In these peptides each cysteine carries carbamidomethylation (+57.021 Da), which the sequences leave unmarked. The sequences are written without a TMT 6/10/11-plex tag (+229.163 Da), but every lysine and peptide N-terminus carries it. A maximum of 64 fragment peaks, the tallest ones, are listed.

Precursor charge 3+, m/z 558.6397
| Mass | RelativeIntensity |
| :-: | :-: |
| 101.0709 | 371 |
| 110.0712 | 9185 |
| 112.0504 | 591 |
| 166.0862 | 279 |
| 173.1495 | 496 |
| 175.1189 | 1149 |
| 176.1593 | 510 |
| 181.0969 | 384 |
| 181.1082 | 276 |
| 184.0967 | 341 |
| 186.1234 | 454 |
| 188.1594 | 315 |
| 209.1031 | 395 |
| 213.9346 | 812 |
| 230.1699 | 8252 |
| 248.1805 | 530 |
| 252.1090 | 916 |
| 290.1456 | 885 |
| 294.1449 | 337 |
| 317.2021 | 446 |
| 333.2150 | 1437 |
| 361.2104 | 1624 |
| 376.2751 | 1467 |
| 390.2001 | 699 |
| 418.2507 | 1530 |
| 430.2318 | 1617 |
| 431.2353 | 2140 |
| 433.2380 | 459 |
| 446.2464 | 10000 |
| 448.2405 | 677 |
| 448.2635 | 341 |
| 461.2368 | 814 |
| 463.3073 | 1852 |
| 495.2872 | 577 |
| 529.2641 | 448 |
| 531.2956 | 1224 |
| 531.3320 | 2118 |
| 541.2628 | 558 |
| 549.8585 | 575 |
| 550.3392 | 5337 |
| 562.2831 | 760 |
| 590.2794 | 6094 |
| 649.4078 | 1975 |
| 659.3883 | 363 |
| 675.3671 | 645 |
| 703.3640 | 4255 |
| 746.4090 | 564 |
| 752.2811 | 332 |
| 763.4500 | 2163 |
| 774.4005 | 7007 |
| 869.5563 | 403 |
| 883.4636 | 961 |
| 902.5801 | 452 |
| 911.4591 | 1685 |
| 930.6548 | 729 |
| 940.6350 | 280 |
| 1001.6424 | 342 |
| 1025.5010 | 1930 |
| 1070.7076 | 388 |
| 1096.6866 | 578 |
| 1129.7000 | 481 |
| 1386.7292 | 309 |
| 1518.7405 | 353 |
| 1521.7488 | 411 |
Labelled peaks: 376.2751 y1 | 463.3073 y2 | 550.3392 y3 | 649.4078 y4 | 763.4500 y5 | 390.2001 b1 | 461.2368 b2 | 590.2794 b3 | 703.3640 b4 | 774.4005 b5 | 911.4591 b6 | 1025.5010 b7 | 433.2380 a2 | 562.2831 a3 | 675.3671 a4 | 746.4090 a5 | 883.4636 a6 | 181.1082 int(AH-28) | 209.1031 int(AH) | 252.1090 int(HN) | 110.0712 immonium H | 230.1699 intact tag
Proposed sequence: CAEIAHNVSSK [secure]
Molecular formula: C65[13C]8H122N18[15N]2O22S
Monoisotopic mass: 1672.8972 Da
Backbone bonds with an ion: 10 of 10
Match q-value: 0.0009
Measured neutral mass: 1672.897 Da
Order taken from the database: none

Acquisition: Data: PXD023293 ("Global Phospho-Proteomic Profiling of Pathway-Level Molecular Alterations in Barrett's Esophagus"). Sampled organism(s): Homo sapiens. Recorded for this sample: material: esophageal biopsy; multiplexed: Barrett's esophagus, paired adjacent normal and non-Barrett's control biopsies. Enzyme: trypsin. Instrument of acquisition: Q Exactive HF-X. These are deconvoluted peaks, so an ion of higher charge, the precursor included, can appear at its 1+ m/z.